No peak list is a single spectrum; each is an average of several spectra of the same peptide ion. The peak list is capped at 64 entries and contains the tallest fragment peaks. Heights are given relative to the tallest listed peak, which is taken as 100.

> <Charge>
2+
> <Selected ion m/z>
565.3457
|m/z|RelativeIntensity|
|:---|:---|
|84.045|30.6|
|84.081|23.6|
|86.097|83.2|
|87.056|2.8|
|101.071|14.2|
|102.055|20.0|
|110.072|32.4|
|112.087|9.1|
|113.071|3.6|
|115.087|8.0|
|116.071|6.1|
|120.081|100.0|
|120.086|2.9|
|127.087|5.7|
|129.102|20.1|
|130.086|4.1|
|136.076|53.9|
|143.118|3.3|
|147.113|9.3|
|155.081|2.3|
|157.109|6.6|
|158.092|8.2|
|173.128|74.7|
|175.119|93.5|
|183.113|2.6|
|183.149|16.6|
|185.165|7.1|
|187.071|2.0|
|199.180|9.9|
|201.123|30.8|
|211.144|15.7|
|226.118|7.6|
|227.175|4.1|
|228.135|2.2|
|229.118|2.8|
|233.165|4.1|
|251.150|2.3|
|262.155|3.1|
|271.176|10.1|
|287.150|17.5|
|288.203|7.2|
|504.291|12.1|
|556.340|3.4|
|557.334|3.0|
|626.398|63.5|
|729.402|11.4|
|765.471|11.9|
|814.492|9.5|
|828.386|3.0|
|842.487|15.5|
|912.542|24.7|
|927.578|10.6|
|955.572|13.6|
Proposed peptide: SLFRPQIIR
Reliability: very high, 99%
Alternatives: -
Mods: none
Formula: C52H88N16O12
Share of listed intensity explained: 71%
Bonds covered: 5 of 8
Order not fixed by the main ion series: S1-L2, F3-R4, P5-Q6
Assignments: 84.045 immonium Q-NH3, 86.097 immonium L/I, 101.071 immonium Q, 112.087 immonium R-NH3, 120.081 immonium F, 157.109 y1-H2O, 158.092 y1-NH3, 173.128 a2, 175.119 y1, 183.113 b2-H2O, 199.180 internal II-CO, 201.123 b2, 226.118 internal PQ, 227.175 internal II, 271.176 y2-NH3, 288.203 y2, 504.291 b4, 556.340 parent-H2O++, 626.398 y5, 729.402 b6, 765.471 y6-NH3, 814.492 a7, 842.487 b7, 912.542 y7-NH3, 927.578 a8, 955.572 b8

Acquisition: The origin of the sample is Escherichia coli. Which fragmentation method? HCD.